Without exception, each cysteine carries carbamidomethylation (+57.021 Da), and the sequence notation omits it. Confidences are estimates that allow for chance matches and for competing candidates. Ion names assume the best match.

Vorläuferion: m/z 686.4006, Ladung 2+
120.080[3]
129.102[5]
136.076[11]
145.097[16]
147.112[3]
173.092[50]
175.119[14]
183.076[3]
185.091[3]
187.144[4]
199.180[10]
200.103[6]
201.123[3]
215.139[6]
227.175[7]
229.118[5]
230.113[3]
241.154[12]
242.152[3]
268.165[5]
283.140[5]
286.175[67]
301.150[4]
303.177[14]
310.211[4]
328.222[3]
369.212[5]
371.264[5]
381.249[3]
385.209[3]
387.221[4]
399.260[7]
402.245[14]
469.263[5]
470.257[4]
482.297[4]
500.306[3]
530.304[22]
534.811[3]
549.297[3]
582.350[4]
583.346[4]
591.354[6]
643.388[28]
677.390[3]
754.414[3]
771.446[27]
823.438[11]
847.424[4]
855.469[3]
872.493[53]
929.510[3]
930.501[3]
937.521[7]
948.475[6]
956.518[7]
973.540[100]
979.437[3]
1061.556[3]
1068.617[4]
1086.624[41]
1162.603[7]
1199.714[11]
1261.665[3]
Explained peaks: 145.097 (a2), 173.092 (b2), 175.119 (y1), 187.144 (int. LT-CO), 199.180 (int. LL-CO), 215.139 (int. LT), 227.175 (int. LL), 230.113 (int. TQ), 242.152 (int. QL), 268.165 (b3-H2O), 286.175 (b3), 303.177 (y2), 310.211 (int. LLT-H2O), 328.222 (int. LLT), 371.264 (a4), 381.249 (b4-H2O), 399.260 (b4), 402.245 (y3), 482.297 (b5-H2O), 500.306 (b5), 530.304 (y4), 534.811 (y9-H2O++), 583.346 (b6-H2O), 591.354 (y10-H2O++), 643.388 (y5), 677.390 (precursor-H2O++), 754.414 (y6-NH3), 771.446 (y6), 855.469 (y7-NH3), 872.493 (y7), 956.518 (y8-NH3), 973.540 (y8), 1068.617 (y9-H2O), 1086.624 (y9), 1199.714 (y10)
Possible peptides:
  TALLTTQLQVQR (99%)
Chemical formula: C59H106N18O19
Intensity explained: 80%
Protein: Cysteine-rich secretory protein 2 (CRISP2, P16562)
Organism: Homo sapiens
Measured neutral mass: 1370.787 Da

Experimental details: This one is from Homo sapiens. The peptide ions were fragmented by HCD.